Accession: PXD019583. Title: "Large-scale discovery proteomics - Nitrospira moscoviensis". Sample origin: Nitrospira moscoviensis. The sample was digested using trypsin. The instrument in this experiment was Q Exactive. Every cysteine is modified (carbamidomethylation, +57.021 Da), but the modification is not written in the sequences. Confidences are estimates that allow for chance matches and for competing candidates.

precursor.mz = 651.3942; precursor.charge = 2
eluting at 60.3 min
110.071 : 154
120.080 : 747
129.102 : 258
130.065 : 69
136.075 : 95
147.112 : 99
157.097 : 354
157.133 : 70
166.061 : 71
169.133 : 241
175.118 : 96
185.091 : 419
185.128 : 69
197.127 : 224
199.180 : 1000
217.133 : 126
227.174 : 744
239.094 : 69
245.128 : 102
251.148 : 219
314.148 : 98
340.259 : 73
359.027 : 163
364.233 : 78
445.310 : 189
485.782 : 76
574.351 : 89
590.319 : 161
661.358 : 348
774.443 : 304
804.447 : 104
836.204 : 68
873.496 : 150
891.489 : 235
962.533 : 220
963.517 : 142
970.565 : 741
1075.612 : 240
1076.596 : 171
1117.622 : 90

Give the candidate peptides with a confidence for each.
* LILASMVEGIKK, confident, 99%

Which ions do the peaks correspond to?
y1-H2O at 129.102, y1 at 147.112, a2 at 199.180, b2 at 227.174, b3 at 340.259, y4 at 445.310, y5 at 574.351, y7 at 804.447, y8-H2O at 873.496, y8 at 891.489, y9 at 962.533, y10 at 1075.612
Likely also present: SPFPVIASGGITR, charge 2, m/z 651.36; its peaks: y1 at 175.118, b2 at 185.091, y6 at 590.319, y7 at 661.358, y8 at 774.443, y10 at 970.565